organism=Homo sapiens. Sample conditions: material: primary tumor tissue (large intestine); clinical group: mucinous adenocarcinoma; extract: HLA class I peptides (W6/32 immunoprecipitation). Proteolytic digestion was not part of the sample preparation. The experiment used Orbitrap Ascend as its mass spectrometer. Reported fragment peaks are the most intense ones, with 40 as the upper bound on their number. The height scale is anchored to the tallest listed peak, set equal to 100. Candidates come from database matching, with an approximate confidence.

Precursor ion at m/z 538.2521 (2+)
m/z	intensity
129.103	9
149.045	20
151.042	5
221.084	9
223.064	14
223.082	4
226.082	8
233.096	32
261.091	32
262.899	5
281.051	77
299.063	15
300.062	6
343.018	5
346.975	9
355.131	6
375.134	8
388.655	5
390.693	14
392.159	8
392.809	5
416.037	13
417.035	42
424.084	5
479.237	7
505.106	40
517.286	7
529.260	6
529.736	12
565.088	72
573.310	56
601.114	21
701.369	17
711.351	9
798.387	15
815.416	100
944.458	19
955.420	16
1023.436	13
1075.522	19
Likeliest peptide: MENQGNQRV 99%
Molecular formula: C41H70N16O16S
Theoretical neutral mass: 1074.4876 Da
Matched intensity: 37%
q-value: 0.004
Protein: Ran-binding protein 6 (RANBP6, O60518)
Protein's organism: Homo sapiens
What each peak is: y_7 at 815.416, y_5 at 573.310, a_2 at 233.096, b_2 at 261.091, y_8 at 944.458, y_6 at 701.369, y_7-NH3 at 798.387, precursor-NH3++ at 529.736, b_3 at 375.134